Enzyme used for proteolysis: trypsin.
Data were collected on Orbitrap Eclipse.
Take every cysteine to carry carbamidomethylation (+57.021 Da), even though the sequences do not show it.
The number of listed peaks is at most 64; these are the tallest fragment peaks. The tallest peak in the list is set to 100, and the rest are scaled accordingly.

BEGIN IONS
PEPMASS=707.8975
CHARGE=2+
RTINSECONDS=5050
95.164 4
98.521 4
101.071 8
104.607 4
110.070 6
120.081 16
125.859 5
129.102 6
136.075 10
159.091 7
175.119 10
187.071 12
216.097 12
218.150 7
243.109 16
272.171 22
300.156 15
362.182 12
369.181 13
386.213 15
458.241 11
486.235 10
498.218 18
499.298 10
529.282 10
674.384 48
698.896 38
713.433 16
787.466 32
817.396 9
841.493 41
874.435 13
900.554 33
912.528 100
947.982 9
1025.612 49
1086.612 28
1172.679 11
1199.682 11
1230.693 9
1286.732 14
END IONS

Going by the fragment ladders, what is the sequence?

The 2+ precursor ion, m/z 707.8975, has neutral mass 1413.780 Da.

We read the y series from the C-terminus, starting from water plus a proton (19.018):
y1 175.119: +156.101 = R
y2 272.171: +97.052 = P
y3 386.213: +114.042 = N
y4 499.298: +113.085 = L/I
y6 713.433: +214.135 = a gap that may be L/I + T (this step gives no order)
y7 841.493: +128.060 = Q
y8 912.528: +71.035 = A
y9 1025.612: +113.084 = L/I
y10 1172.679: +147.067 = F
y11 1286.732: +114.053 = N
MH+ minus the last y ion: 128.06 = a gap that may be Q, or A + G (this step gives no order)

From these steps alone: <128.06>NFLAQ<214.135>LNPR. Each L may be isoleucine.

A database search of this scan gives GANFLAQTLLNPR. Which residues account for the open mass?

GA accounts for the 128.06 gap (calc. 128.059).
TL accounts for the 214.135 gap (calc. 214.132).
Its calculated mass is 1413.773 Da, and the precursor gives 1413.780.

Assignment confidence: 0.99
Explained peaks: 101.071 -> a2, 120.081 -> imm. F, 175.119 -> y1, 243.109 -> b3, 272.171 -> y2, 386.213 -> y3, 486.235 -> b5-NH3, 499.298 -> y4, 713.433 -> y6, 841.493 -> y7, 912.528 -> y8, 1025.612 -> y9, 1172.679 -> y10, 1286.732 -> y11